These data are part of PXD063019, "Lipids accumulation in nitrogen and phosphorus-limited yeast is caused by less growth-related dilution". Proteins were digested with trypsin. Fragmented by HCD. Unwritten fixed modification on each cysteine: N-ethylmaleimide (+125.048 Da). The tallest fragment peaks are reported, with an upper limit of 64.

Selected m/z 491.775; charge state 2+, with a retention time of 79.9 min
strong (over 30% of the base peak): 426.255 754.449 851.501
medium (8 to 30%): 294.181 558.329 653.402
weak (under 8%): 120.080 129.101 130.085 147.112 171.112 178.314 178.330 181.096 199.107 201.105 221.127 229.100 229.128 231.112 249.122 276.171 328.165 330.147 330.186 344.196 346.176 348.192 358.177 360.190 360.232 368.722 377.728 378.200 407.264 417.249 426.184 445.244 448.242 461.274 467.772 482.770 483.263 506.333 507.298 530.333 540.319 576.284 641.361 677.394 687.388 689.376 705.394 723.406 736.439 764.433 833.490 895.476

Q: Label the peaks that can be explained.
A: 426.26 is y7++ | 851.50 is y7 | 754.45 is y6 | 653.40 is y5 | 294.18 is y2 | 558.33 is internal PTFVL | 201.11 is a2 | 445.24 is internal PTFV | 407.26 is y3 | 147.11 is y1 | 506.33 is y4 | 833.49 is y7-H2O | 181.10 is internal PT-H2O | 229.10 is b2 | 129.10 is y1-H2O | 705.39 is internal PTFVLF | 417.25 is y7-H2O++ | 199.11 is internal PT | 482.77 is prec-H2O++ | 120.08 is imm(F) | 348.19 is internal TFV | 171.11 is internal PT-CO | 346.18 is internal PTF | 330.15 is b3 | 736.44 is y6-H2O | 221.13 is internal TF-CO | 130.09 is y1-NH3 | 576.28 is b5 | 249.12 is internal TF | 328.17 is internal PTF-H2O | 461.27 is internal TFVL | 377.73 is y6++ | 276.17 is y2-H2O | 483.26 is prec-NH3++ | 368.72 is y6-H2O++ | 507.30 is internal FVLF | 231.11 is internal TF-H2O

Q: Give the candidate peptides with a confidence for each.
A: MPTFVLFK
Probability correct: 99%